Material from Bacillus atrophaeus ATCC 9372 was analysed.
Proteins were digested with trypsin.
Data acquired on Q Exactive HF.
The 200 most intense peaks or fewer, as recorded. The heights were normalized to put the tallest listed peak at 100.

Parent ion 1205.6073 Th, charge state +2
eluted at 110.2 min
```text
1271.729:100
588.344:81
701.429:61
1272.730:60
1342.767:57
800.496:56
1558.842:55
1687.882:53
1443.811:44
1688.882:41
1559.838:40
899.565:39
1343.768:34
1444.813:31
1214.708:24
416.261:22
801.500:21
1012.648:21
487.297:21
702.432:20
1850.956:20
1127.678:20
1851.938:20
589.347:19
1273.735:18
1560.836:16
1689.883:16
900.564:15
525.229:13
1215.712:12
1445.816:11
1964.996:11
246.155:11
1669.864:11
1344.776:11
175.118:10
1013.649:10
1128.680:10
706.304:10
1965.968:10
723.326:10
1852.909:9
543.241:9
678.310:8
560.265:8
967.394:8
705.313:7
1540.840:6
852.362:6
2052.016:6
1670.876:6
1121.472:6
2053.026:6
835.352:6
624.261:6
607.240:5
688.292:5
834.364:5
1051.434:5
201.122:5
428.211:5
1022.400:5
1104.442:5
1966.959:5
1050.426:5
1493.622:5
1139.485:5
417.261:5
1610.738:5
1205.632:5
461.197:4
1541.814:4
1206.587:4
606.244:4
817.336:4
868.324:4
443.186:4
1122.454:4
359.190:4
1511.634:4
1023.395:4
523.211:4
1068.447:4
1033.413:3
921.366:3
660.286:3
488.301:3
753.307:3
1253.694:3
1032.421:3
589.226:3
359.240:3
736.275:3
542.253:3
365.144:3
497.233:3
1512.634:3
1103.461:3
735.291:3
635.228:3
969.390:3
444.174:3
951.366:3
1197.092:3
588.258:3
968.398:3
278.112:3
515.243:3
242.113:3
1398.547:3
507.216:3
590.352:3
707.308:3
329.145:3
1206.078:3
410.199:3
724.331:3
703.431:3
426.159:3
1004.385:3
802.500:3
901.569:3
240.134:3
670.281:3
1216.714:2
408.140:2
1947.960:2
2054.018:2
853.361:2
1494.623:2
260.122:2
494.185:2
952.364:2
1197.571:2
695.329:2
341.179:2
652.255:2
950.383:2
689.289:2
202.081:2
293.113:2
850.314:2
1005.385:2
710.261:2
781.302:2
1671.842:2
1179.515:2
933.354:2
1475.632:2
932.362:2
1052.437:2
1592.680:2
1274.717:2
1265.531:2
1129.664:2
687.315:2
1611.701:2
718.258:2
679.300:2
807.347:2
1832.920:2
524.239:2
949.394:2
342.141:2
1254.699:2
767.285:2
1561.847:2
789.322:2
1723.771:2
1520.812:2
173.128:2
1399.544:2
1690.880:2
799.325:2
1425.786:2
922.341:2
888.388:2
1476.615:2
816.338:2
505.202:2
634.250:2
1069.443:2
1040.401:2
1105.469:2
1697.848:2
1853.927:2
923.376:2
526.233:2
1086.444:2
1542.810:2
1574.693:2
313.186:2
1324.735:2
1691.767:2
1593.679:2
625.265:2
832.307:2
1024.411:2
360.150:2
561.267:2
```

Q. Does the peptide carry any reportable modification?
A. No reportable modification.

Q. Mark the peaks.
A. 175.118 y1 +R, 246.155 y2 +A, 359.240 y3 +I, 416.261 y4 +G, 487.297 y5 +A, 588.344 y6 +T, 701.429 y7 +I, 800.496 y8 +V, 899.565 y9 +V, 1012.648 y10 +I, 1127.678 y11 +D, 1214.708 y12 +S, 1271.729 y13 +G, 1342.767 y14 +A, 1443.811 y15 +T, 1558.842 y16 +D, 1687.882 y17 +E, 1850.956 y18 +Y, 1964.996 y19 +N, 2052.016 y20 +S, 201.122 b2 +VT, 359.190 b4 +GT, 560.265 b6 +SN, 723.326 b7 +Y, 852.362 b8 +E, 967.394 b9 +D, 1068.447 b10 +T, 1139.485 b11 +A, 1398.547 b14 +GSD, 1511.634 b15 +I, 1540.840 y16-H2O, 1541.814 y16-NH3, 1669.864 y17-H2O, 1832.920 y18-H2O, 1947.960 y19-NH3, 240.134 b3-H2O, 341.179 b4-H2O, 428.211 b5-H2O, 542.253 b6-H2O, 543.241 b6-NH3, 705.313 b7-H2O, 706.304 b7-NH3, 834.364 b8-H2O, 835.352 b8-NH3, 949.394 b9-H2O, 1050.426 b10-H2O, 1121.472 b11-H2O, 1122.454 b11-NH3, 1265.531 b13-H2O, 1493.622 b15-H2O, 1691.767 b17-H2O, 173.128 a2, 695.329 a7, 1197.092 prec-NH3++, 202.081 internal-SN, 242.113 internal-TGT-H2O, 260.122 internal-TGT, 278.112 internal-NY, 293.113 internal-YE, 313.186 internal-AGIA, 360.150 internal-GTSN, 365.144 internal-SNY, 408.140 internal-YED, 494.185 internal-SNYE, 417.261 y4 13C, 488.301 y5 13C, 561.267 b6 13C, 589.347 y6 13C, 590.352 y6 13C2, 702.432 y7 13C, 703.431 y7 13C2, 707.308 b7-NH3 13C, 724.331 b7 13C, 801.500 y8 13C, 802.500 y8 13C2, 853.361 b8 13C, 900.564 y9 13C, 901.569 y9 13C2, 968.398 b9 13C, 1013.649 y10 13C, 1051.434 b10-H2O 13C, 1052.437 b10-H2O 13C2, 1069.443 b10 13C, 1128.680 y11 13C, 1215.712 y12 13C, 1216.714 y12 13C2, 1272.730 y13 13C, 1273.735 y13 13C2, 1343.768 y14 13C, 1344.776 y14 13C2, 1399.544 b14 13C, 1444.813 y15 13C, 1445.816 y15 13C2, 1494.623 b15-H2O 13C, 1512.634 b15 13C, 1542.810 y16-NH3 13C, 1559.838 y16 13C, 1560.836 y16 13C2, 1561.847 y16 13C3, 1670.876 y17-H2O 13C, 1688.882 y17 13C, 1689.883 y17 13C2, 1690.880 y17 13C3, 2053.026 y20 13C, 2054.018 y20 13C2

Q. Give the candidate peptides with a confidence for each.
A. VTGTSNYEDTAGSDIVVITAGIAR - almost certain

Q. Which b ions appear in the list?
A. b2, b4, b6, b7, b8, b9, b10, b11, b14 and b15.

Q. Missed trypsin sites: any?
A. No.

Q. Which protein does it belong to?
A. Malate dehydrogenase (mdh, A0ABM5M028), residues 64 to 87.